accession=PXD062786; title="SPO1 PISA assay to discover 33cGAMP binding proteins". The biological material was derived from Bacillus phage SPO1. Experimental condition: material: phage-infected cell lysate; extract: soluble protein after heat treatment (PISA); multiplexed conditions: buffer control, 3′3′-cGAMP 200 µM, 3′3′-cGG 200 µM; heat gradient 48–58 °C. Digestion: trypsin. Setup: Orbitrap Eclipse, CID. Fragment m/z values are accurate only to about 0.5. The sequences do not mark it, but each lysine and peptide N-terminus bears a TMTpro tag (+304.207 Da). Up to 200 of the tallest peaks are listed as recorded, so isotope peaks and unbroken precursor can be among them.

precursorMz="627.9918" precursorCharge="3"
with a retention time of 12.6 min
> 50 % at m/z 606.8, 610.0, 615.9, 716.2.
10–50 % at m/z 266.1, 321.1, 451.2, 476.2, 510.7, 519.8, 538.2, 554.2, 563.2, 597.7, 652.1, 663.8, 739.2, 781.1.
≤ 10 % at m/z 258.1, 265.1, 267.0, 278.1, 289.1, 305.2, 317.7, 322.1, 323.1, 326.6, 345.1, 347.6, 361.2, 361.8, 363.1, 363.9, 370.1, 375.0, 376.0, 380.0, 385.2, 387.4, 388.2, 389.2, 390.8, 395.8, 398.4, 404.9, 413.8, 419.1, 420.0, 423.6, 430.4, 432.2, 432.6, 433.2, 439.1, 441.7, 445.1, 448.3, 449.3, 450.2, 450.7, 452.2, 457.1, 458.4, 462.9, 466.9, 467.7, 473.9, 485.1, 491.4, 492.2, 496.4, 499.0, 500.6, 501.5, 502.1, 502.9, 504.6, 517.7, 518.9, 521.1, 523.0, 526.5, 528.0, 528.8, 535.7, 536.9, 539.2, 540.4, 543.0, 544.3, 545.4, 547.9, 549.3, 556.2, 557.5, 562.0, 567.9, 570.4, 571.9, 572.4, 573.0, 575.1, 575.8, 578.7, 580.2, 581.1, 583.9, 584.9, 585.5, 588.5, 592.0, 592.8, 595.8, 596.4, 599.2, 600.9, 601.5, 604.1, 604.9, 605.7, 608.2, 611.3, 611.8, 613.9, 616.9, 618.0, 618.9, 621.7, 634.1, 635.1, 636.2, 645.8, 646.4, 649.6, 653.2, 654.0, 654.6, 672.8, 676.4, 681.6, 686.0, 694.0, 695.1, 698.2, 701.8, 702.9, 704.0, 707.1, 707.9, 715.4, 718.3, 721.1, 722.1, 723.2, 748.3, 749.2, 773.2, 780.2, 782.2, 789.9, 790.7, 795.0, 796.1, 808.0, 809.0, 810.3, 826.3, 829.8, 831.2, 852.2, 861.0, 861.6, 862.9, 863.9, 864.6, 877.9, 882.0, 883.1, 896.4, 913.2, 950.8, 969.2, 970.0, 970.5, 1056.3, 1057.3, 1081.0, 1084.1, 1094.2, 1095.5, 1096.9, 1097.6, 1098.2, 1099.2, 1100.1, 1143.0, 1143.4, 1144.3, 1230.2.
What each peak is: y1+ (451.2) | y2+ (538.2) | y3+ (652.1) | y4+ (739.2) | y5+ (826.3) | y6++ (457.1) | y7++ (500.6) | y8++ (544.3) | b4+ (694.0) | b7+ (969.2) | b8+ (1056.3) | b10++ (615.9) | b11++ (672.8) | b12++ (716.2) | y3-H2O+ (634.1) | y3-NH3+ (635.1) | y4-NH3+ (722.1) | b6-H2O++ (432.6) | b7-H2O++ (476.2) | b8-H2O++ (519.8) | b9-H2O++ (563.2) | b10-H2O++ (606.8) | b11-H2O++ (663.8) | y1+ isotope (452.2) | y2+ isotope (539.2) | y3-NH3+ isotope (636.2) | y3+ isotope (653.2) | b4+ isotope (695.1) | y4-NH3+ isotope (723.2) | b7+ isotope (970.0) | b8+ isotope (1057.3)
Best match: TSNSTSSSSSNSK 0.99
Mods: only the fixed ones
Intensity explained: 52%
Backbone bonds with an ion: 9 of 12
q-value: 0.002
Measured neutral mass: 1880.954 Da
Peptide ends: one end was not made by the enzyme
Residues whose order the peaks leave open: T1-S4